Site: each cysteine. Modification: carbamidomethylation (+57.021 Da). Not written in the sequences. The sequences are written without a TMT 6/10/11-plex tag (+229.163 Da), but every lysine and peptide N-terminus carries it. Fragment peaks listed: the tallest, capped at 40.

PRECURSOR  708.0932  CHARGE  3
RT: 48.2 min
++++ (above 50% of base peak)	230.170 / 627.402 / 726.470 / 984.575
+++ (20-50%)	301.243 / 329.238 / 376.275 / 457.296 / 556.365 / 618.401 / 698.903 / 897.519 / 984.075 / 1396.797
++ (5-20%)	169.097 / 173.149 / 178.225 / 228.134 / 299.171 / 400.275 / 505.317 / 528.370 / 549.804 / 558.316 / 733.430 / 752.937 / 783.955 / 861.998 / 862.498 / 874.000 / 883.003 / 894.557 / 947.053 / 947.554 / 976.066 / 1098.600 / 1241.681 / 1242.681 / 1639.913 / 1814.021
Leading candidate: VAGVAVPALPREDLEK
Reliability: high
Other possibilities: none
PTMs: only the fixed ones; Chemical formula: C90[13C]8H166N22[15N]2O27; Calculated monoisotopic mass: 2121.2563 Da; Share of listed intensity explained: 72%; Neutral mass: 2121.258 Da; Residues the ladder does not order: P7-A8, P10-E12
Fragment matches:
376.275 → y1
505.317 → y2
618.401 → y3
733.430 → y4
558.316 → y7^2
1396.797 → y10
698.903 → y10^2
783.955 → y12^2
861.998 → y14^2
897.519 → y15^2
329.238 → b1
400.275 → b2
457.296 → b3
556.365 → b4
627.402 → b5
726.470 → b6
894.557 → b8
752.937 → b13^2
874.000 → b15^2
1098.600 → y7-NH3
549.804 → y7-NH3^2
301.243 → a1
528.370 → a4
169.097 → PA internal
228.134 → AGV internal
299.171 → AGVA internal
230.170 → whole tag
862.498 → y14^2 iso1

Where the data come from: Organism of origin: Rattus norvegicus. The sample was digested using trypsin. Fragmentation: HCD; instrument: Q Exactive.